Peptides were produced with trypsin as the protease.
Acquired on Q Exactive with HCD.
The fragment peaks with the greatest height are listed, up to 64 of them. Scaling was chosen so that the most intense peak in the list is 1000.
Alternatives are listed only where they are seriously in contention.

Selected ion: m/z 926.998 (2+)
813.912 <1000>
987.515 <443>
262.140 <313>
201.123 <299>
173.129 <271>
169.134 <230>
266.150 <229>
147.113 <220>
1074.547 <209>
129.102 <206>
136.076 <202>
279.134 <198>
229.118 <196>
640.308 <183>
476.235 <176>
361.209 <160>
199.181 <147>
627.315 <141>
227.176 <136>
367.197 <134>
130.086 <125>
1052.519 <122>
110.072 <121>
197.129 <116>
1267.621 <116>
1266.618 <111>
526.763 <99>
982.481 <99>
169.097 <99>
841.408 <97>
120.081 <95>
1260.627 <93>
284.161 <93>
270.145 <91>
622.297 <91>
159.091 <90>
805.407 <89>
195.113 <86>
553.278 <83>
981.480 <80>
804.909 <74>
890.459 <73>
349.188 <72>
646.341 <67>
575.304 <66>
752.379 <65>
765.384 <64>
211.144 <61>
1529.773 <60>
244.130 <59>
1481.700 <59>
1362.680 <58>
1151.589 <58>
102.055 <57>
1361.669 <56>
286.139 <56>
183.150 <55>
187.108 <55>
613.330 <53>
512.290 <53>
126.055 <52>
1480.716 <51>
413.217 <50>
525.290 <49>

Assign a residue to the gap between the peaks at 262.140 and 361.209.
Here the gap is 99.069, a match for valine (V) with its residue mass of 99.068.

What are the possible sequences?
ILPPATWSPPFAVDVDK
How sure: very strong

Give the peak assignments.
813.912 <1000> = y15^2
987.515 <443> = y9
262.140 <313> = y2
201.123 <299> = ?
173.129 <271> = ?
169.134 <230> = ?
266.150 <229> = PPA internal
147.113 <220> = y1
1074.547 <209> = y10
129.102 <206> = y1-H2O
136.076 <202> = ?
279.134 <198> = ?
229.118 <196> = ?
640.308 <183> = PPATWS internal
476.235 <176> = y4
361.209 <160> = y3
199.181 <147> = a2
627.315 <141> = PPFAVD internal
227.176 <136> = b2
367.197 <134> = PPAT internal
130.086 <125> = y1-NH3
1052.519 <122> = ?
110.072 <121> = ?
197.129 <116> = ?
1267.621 <116> = ?
1266.618 <111> = ?
526.763 <99> = ?
982.481 <99> = ?
169.097 <99> = PA internal
841.408 <97> = ?
120.081 <95> = F immonium
1260.627 <93> = y11
284.161 <93> = ?
270.145 <91> = PAT internal
622.297 <91> = ?
159.091 <90> = W immonium
805.407 <89> = y15-H2O^2 iso1
195.113 <86> = PP internal
553.278 <83> = PPATW internal
981.480 <80> = ?
804.909 <74> = y15-H2O^2
890.459 <73> = y8
349.188 <72> = ?
646.341 <67> = y6
575.304 <66> = y5
752.379 <65> = ?
765.384 <64> = y14^2
211.144 <61> = LP internal
1529.773 <60> = y14
244.130 <59> = y2-H2O
1481.700 <59> = ?
1362.680 <58> = y12 iso1
1151.589 <58> = ?
102.055 <57> = ?
1361.669 <56> = y12
286.139 <56> = AVD internal
183.150 <55> = LP-CO internal
187.108 <55> = ?
613.330 <53> = ?
512.290 <53> = PPFAV internal
126.055 <52> = ?
1480.716 <51> = ?
413.217 <50> = PPFA internal
525.290 <49> = ?